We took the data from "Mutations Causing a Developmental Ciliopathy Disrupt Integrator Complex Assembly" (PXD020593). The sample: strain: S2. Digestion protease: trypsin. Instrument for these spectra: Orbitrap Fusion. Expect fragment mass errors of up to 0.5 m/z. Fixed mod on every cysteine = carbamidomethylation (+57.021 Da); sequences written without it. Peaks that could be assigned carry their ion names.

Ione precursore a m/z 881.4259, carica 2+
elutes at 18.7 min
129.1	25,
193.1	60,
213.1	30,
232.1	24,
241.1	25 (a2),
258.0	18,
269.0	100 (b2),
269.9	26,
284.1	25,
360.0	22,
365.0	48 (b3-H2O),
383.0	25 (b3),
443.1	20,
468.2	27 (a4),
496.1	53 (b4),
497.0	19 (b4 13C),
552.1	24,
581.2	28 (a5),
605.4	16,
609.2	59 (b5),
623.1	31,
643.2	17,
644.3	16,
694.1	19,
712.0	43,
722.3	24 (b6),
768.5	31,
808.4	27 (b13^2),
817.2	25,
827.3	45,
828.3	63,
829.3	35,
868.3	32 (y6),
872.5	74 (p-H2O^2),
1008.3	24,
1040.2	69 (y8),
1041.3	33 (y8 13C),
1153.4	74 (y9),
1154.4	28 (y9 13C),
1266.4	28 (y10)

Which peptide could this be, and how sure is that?
HMNLILGDCEEFRK
Match probability: 0.99

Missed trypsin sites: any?
1, C-terminal to R13.

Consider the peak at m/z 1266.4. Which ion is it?
The ion y10 gives the peak at m/z 1266.4; it corresponds to the last 10 residues (ILGDCEEFRK), charge 1+.